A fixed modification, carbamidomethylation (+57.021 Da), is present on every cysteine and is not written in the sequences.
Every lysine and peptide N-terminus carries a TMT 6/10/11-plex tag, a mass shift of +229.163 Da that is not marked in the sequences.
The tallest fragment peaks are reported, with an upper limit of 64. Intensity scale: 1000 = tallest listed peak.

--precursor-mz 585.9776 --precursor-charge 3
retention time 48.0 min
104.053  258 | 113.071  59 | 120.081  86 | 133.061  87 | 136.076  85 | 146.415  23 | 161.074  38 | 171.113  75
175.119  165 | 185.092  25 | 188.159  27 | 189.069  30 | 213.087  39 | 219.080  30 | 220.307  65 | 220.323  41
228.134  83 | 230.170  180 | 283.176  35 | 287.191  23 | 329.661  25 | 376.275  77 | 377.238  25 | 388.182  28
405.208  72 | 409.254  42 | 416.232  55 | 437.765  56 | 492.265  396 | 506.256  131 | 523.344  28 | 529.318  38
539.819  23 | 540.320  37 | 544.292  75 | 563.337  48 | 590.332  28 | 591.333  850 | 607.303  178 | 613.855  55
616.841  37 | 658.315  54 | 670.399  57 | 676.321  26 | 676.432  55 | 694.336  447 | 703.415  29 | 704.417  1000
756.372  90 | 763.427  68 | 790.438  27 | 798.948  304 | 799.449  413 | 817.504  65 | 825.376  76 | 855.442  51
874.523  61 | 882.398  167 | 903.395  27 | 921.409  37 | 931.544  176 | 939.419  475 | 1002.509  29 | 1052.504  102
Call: FDVIIGGMSTTTER
Probability correct: 99%
Chemical formula: C73[13C]4H127N18[15N]O25S
Theoretical neutral mass: 1754.9076 Da
Mass error: +1.9 ppm
Explained intensity: 70%
Cleavages seen: 12 of 13
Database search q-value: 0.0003
Organism: Oceanidesulfovibrio marinus
Measured neutral mass: 1754.911 Da
Order taken from the database: T12-E13
What each peak is: 704.42 is b4; 591.33 is b3; 939.42 is y9; 694.34 is y6; 492.27 is b2; 104.05 is immonium M; 230.17 is whole tag; 607.30 is y5; 931.54 is b7; 882.40 is y8; 175.12 is y1; 506.26 is y4; 1052.50 is y10; 120.08 is immonium F; 228.13 is int IGG; 825.38 is y7; 171.11 is int IG; 405.21 is y3; 817.50 is b5; 874.52 is b6; 563.34 is a3; 161.07 is int GM-28; 921.41 is y9-18; 219.08 is int MS; 189.07 is int GM; 388.18 is y3-17; 676.32 is y6-18; 377.24 is b1

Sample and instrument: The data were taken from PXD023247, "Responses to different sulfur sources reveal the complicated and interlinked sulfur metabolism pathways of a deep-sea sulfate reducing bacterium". The sample was taken from Oceanidesulfovibrio marinus. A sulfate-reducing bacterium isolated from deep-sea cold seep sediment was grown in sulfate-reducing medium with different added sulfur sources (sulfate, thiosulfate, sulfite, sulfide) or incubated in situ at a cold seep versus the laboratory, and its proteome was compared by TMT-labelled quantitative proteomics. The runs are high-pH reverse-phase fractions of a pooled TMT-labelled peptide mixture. Recorded for this sample: run type: fraction series; strain: CS1; material: cells. Protease: trypsin. Instrument: Q Exactive Plus; fragmentation: HCD.